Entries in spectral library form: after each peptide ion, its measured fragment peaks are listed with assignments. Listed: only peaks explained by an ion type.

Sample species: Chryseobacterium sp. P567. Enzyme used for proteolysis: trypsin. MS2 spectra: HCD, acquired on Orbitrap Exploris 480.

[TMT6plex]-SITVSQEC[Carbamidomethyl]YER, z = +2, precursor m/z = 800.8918
#1 136.0758,"32" (imm. Y)
#2 175.1189,"82" (y1)
#3 230.1702,"100" (cleaved tag)
#4 289.2070,"18" (a1)
#5 317.2024,"65" (b1)
#6 402.2914,"23" (a2)
#7 430.2859,"41" (b2)
#8 531.3344,"46" (b3)
#9 610.2285,"15" (y4-17)
#10 627.2552,"41" (y4)
#11 630.4030,"43" (b4)
#12 717.4366,"21" (b5)
#13 791.8928,"38" (prec-18(2+))
#14 845.4904,"26" (b6)
#15 971.3887,"41" (y7)
#16 974.5310,"39" (b7)
#17 1134.5574,"16" (b8)
#18 1171.5045,"68" (y9)
#19 1284.5863,"32" (y10)
#20 1426.6594,"15" (b10)
#21 1427.6511,"21" (b10 iso1)
Assignment confidence: confident, 99%

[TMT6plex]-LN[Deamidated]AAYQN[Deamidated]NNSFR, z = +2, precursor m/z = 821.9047
#1 120.0805,"4" (imm. F)
#2 136.0757,"4" (imm. Y)
#3 175.1187,"15" (y1)
#4 230.1699,"43" (cleaved tag)
#5 305.1607,"4" (y2-17)
#6 315.2592,"15" (a1)
#7 322.1869,"4" (y2)
#8 343.2540,"23" (b1)
#9 409.2192,"14" (y3)
#10 458.2808,"100" (b2)
#11 506.2337,"4" (y4-17)
#12 523.2622,"5" (y4)
#13 529.3178,"9" (b3)
#14 600.3552,"10" (b4)
#15 620.2783,"7" (y5-17)
#16 637.3045,"62" (y5)
#17 734.3199,"4" (y6-18)
#18 752.3290,"9" (y6)
#19 763.4181,"10" (b5)
#20 813.3915,"5" (prec-17(2+))
#21 891.4755,"9" (b6)
#22 1006.5029,"14" (b7)
#23 1114.4871,"6" (y9)
#24 1168.5010,"4" (y10-17)
#25 1185.5264,"62" (y10)
#26 1283.5316,"4" (y11-17)
#27 1300.5536,"18" (y11)
Assignment confidence: confident, 99%

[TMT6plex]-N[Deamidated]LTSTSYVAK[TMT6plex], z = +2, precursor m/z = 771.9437
#1 136.0754,"12" (imm. Y)
#2 230.1701,"55" (cleaved tag)
#3 345.1970,"100" (b1)
#4 376.2758,"44" (y1)
#5 447.3127,"22" (y2)
#6 458.2806,"15" (b2)
#7 546.3826,"10" (y3)
#8 646.3613,"4" (b4)
#9 709.4446,"5" (y4)
#10 762.9376,"9" (prec-18(2+))
#11 796.4762,"7" (y5)
#12 834.4398,"8" (b6)
#13 969.5118,"5" (a7)
#14 984.5595,"9" (y7)
#15 997.5005,"14" (b7)
#16 1085.5997,"10" (y8)
#17 1096.5739,"13" (b8)
#18 1167.6072,"9" (b9)
#19 1198.6866,"50" (y9)
Assignment confidence: confident, 99%

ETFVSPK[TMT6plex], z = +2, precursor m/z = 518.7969
#1 120.0807,"81" (imm. F)
#2 157.0970,"3" (int. SP-28)
#3 167.0814,"3" (int. SP-18)
#4 185.0920,"8" (int. SP)
#5 187.1076,"7" (int. VS)
#6 203.1027,"8" (a2)
#7 213.0869,"33" (b2-18)
#8 219.1492,"19" (int. FV-28)
#9 221.1284,"5" (int. TF-28)
#10 230.1702,"14" (cleaved tag)
#11 231.0976,"13" (b2)
#12 247.1440,"6" (int. FV)
#13 249.1232,"4" (int. TF)
#14 334.1762,"4" (int. FVS)
#15 360.1555,"24" (b3-18)
#16 376.2758,"47" (y1)
#17 378.1661,"8" (b3)
#18 431.2300,"3" (int. FVSP)
#19 473.3284,"100" (y2)
#20 542.3499,"8" (y3-18)
#21 546.2557,"2" (b5-18)
#22 560.3604,"77" (y3)
#23 659.4288,"23" (y4)
#24 806.4960,"7" (y5)
Assignment confidence: confident, 99%